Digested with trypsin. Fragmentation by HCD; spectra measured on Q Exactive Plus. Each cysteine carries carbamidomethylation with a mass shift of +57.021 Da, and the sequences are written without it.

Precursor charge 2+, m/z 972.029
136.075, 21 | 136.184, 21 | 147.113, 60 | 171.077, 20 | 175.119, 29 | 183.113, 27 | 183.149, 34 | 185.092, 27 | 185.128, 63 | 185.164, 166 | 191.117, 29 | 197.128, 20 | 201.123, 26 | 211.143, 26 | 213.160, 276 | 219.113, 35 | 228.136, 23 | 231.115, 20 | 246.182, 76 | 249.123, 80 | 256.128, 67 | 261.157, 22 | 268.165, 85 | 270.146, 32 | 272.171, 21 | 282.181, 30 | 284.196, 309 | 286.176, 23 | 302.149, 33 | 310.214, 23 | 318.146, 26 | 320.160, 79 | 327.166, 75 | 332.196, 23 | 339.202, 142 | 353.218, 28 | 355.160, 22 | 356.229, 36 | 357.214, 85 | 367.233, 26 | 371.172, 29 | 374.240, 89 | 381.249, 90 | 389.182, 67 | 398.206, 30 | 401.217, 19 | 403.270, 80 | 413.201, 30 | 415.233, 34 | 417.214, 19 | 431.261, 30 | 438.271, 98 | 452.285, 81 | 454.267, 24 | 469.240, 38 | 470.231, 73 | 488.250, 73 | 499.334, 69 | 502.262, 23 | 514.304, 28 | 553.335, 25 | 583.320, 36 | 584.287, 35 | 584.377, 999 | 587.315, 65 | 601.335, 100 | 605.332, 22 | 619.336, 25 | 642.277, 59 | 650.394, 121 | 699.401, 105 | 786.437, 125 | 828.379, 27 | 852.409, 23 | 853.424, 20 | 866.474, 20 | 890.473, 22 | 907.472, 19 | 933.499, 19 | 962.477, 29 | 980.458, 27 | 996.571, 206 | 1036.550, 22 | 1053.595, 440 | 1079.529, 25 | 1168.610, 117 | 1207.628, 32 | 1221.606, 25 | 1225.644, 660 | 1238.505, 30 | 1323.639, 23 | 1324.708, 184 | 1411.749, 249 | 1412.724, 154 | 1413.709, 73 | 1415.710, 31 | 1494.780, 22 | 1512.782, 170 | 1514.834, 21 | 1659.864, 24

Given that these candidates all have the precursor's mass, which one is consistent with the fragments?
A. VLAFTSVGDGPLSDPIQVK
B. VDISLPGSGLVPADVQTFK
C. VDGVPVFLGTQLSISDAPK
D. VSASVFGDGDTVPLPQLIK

A

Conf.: 0.99
Peak identities:
  147.113 y1
  246.182 y2
  374.240 y3
  584.377 y5
  699.401 y6
  786.437 y7
  996.571 y9
  1053.595 y10
  1168.610 y11
  1225.644 y12
  1324.708 y13
  1411.749 y14
  1512.782 y15
  1659.864 y16
  213.160 b2
  284.196 b3
  431.261 b4
  619.336 b6
  890.473 b9
  356.229 y3-H2O
  357.214 y3-NH3
  1207.628 y12-H2O
  1494.780 y15-H2O
  514.304 b5-H2O
  601.335 b6-H2O
  185.164 a2
  403.270 a4
  183.113 int LS-H2O
  183.149 int PL-CO
  185.128 int LA
  191.117 int AF-CO
  201.123 int LS
  211.143 int PL
  219.113 int AF
  228.136 int QV
  231.115 int FT-H2O
  249.123 int FT
  268.165 int GPL
  302.149 int AFT-H2O
  320.160 int AFT
  332.196 int LAF
  339.202 int PIQ
  413.201 int PLSD
  438.271 int PIQV